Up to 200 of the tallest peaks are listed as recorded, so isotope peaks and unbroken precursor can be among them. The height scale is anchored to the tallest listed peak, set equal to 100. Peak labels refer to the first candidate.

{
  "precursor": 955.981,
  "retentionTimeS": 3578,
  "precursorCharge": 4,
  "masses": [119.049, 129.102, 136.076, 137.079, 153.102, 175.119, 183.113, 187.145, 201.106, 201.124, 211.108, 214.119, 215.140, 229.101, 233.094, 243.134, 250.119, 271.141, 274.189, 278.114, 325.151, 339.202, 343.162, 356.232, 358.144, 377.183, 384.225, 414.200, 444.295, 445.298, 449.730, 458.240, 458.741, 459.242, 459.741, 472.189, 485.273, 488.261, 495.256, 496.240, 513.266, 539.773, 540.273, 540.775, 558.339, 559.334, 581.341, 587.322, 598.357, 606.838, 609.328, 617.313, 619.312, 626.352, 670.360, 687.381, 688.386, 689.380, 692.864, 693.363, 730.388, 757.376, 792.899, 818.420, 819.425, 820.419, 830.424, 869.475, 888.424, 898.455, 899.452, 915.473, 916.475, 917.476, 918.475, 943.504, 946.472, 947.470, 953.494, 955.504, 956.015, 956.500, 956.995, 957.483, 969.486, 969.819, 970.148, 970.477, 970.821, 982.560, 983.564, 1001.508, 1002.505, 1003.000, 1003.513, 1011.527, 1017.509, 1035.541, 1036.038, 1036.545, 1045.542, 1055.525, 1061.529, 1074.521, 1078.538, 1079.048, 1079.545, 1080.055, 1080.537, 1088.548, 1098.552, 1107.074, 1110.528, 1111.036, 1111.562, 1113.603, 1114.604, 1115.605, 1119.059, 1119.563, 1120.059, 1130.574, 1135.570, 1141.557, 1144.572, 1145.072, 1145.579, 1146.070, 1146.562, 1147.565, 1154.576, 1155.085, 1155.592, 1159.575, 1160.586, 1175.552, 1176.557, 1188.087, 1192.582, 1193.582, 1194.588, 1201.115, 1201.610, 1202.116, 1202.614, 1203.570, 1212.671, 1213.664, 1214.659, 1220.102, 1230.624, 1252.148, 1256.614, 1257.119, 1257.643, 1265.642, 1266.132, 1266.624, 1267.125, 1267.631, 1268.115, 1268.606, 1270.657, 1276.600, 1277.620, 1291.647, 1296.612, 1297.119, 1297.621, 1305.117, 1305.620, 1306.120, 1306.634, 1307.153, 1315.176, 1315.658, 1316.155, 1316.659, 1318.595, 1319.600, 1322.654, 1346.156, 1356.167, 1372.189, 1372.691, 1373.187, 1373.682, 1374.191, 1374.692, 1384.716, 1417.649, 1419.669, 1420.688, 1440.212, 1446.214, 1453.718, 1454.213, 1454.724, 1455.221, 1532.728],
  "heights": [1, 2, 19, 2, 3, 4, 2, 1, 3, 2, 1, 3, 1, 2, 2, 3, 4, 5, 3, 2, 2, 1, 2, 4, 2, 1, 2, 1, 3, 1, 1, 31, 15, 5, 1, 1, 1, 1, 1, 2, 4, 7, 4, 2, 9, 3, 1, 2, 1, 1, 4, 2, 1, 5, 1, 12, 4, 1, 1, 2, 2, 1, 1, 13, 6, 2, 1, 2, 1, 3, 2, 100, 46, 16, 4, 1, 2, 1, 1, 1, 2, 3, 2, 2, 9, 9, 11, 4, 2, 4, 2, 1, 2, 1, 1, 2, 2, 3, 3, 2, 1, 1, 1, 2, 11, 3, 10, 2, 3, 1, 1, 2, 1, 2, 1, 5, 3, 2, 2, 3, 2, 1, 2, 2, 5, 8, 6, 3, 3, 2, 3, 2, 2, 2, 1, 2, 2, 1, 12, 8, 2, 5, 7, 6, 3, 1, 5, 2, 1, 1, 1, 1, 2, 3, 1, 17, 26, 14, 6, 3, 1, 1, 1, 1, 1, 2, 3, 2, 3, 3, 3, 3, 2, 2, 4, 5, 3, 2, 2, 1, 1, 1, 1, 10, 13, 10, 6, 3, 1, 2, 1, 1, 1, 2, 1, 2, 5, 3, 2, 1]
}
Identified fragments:
  915.473 y8
  916.475 y8 isotope
  458.240 y8++
  136.076 imm Y
  1265.642 b23++
  917.476 y8 2nd isotope
  458.741 y8++ isotope
  1372.691 b25++ isotope
  818.420 y7
  1192.582 y10
  687.381 y6
  1078.538 y9
  970.148 b26+++ 2nd isotope
  1372.189 b25++
  1079.545 y9 isotope
  1373.187 b25++ 2nd isotope
  969.819 b26+++ isotope
  969.486 b26+++
  558.339 y5
  1193.582 y10 isotope
  1145.072 b21++ isotope
  1201.610 b22++ isotope
  539.773 y9++
  819.425 y7 isotope
  1373.682 b25++ 3rd isotope
  1145.579 b21++ 2nd isotope
  1202.116 b22++ 2nd isotope
  459.242 y8++ 2nd isotope
  1113.603 b10
  271.141 b3
  1144.572 b21++
  1201.115 b22++
  626.352 b6
  1454.213 b26++ isotope
  1212.671 b11
  250.119 internal NY-CO
  175.119 y1
  982.560 b9
  918.475 y8 3rd isotope
  513.266 b5
  970.477 b26+++ 3rd isotope
  688.386 y6 isotope
  1315.176 b24++
  609.328 b6-NH3
  356.232 a4
  540.273 y9++ isotope
  444.295 y4
  1454.724 b26++ 2nd isotope
  214.119 internal VN
  243.134 internal IE
  1035.541 b19++
  1114.604 b10 isotope
  1306.120 y23++ 2nd isotope
  274.189 y2
  898.455 y8-NH3
  1154.576 y20++
  1305.620 y23++ isotope
  201.106 internal PM-CO
  1297.621 y23-NH3++ 2nd isotope
  1036.038 b19++ isotope
  1119.563 y19++ isotope
  1305.117 y23++
  1296.612 y23-NH3++
  1202.614 b22++ 3rd isotope
  229.101 internal PM
  540.775 y9++ 2nd isotope
  1119.059 y19++
  1135.570 b21-H2O++
  1213.664 b11 isotope
  1194.588 y10 2nd isotope
  1120.059 y19++ 2nd isotope
  1115.605 b10 2nd isotope
  384.225 b4
  496.240 b5-NH3
  1297.119 y23-NH3++ isotope
  1175.552 y10-NH3
  1155.085 y20++ isotope
  869.475 b8
  1155.592 y20++ 2nd isotope
  899.452 y8-NH3 isotope
  1002.505 y17-NH3++
  129.102 a2
  1384.716 b13
  278.114 internal NY
  1176.557 y10-NH3 isotope
  343.162 internal EVN
  1036.545 b19++ 2nd isotope
  1453.718 b26++
  983.564 b9 isotope
  1291.647 y11
  325.151 internal EVN-H2O
  137.079 imm Y isotope
  1455.221 b26++ 3rd isotope
  358.144 internal PME
  215.140 internal IE-CO
  1214.659 b11 2nd isotope
  495.256 b5-H2O
  414.200 internal GNIE
  606.838 b11++
  485.273 a5
  757.376 b14++
  598.357 a6
  1420.688 y12
  459.741 y8++ 3rd isotope
  472.189 internal PMEN
  792.899 b15++
  449.730 y8-NH3++
  1346.156 y24-NH3++
  692.864 b13++
  445.298 y4 isotope
  377.183 internal VNY
  670.360 y6-NH3
  1003.000 y17-NH3++ isotope
Best hit: VGNIEIKDLMVGDEASELRSMLEVNYPMENGIVR 99%
PTMs: none; Formula: C163H270N44O55S3; Cleavages seen: 24 of 33

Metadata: The sample analysed here came from Homo sapiens. Cleaved with trypsin. The peptide ions were fragmented by HCD.